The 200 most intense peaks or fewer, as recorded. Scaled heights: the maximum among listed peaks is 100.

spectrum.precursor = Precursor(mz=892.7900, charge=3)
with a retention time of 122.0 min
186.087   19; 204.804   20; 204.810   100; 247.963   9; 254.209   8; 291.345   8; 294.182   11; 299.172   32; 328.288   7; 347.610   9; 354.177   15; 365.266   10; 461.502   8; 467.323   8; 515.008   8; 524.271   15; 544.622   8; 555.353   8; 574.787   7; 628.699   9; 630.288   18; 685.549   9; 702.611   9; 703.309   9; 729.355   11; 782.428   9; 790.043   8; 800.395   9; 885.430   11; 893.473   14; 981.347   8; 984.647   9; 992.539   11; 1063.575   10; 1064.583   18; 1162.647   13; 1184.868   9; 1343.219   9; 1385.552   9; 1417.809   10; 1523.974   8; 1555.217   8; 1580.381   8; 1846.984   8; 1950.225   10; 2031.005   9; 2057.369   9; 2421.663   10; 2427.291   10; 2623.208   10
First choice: NAIEDGSVVPGAGAFEVAVNAALTEFK (0.90)
Chemical formula: C119H186N30O40
Calculated mass: 2675.3443 Da
Precursor mass error: +1.5 ppm
Explained intensity: 22%
Backbone bonds with an ion: 8 of 26
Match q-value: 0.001
Observed mass: 2675.348 Da
Order not shown by the fragments: N1-A2, E4-V9, P10-E16, V19-L23, T24-E25, F26-K27
Ion assignments: 299.17 -> b3 | 186.09 -> b2 | 354.18 -> PGAGA internal | 524.27 -> y4 | 1162.65 -> y11 | 885.43 -> b9 | 992.54 -> y9 | 294.18 -> y2 | 1063.58 -> y10

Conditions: The peptides result from digestion with trypsin. For these measurements the instrument was Q Exactive.